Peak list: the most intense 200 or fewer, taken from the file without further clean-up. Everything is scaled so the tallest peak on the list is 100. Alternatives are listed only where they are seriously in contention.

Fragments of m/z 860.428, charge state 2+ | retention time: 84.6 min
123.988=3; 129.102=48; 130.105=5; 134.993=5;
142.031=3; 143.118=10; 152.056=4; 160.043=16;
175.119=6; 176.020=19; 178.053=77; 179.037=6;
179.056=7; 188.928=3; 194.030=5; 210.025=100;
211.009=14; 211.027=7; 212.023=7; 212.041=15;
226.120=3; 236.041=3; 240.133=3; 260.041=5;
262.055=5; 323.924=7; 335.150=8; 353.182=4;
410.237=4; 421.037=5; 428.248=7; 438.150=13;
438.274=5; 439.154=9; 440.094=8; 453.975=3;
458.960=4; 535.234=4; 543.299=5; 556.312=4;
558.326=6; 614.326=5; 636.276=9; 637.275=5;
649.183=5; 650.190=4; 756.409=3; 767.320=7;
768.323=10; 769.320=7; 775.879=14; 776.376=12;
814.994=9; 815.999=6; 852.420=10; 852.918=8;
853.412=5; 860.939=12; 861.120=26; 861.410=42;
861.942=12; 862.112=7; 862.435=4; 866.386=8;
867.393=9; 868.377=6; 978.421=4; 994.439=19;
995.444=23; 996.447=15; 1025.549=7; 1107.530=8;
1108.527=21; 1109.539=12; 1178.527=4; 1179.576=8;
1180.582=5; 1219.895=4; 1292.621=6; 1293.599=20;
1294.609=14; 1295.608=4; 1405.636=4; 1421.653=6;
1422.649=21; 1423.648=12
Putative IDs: {"AVKENAIQVMTAEC(cam)R": 0.90}
Formula: C70H122N22O24S2 | Monoisotopic mass: 1718.8444 Da | Intensity explained: 16% | Bonds covered: 10 of 14 | Protein match: Factor interacting with poly(A) polymerase 1 (Fip1, Q9VN31) | Protein positions: 356-370 | Observed mass: 1718.841 Da | Order not fixed by the main ion series: A1-K3, N5-A6, A12-E13
Annotation: 143.118 a2, 175.119 y1, 335.150 y2, 410.237 b4-H2O, 428.248 b4, 535.234 y4, 636.276 y5, 637.275 y5 M+1, 767.320 y6, 866.386 y7, 867.393 y7 M+1, 994.439 y8, 995.444 y8 M+1, 996.447 y8 M+2, 1107.530 y9, 1292.621 y11, 1421.653 y12

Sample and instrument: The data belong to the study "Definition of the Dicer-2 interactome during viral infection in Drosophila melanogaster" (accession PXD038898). Sampled organism(s): Drosophila melanogaster. Experimental condition: material: whole adult flies; extract: anti-GFP immunoprecipitate. Cleavage enzyme: trypsin. Acquired on Q Exactive.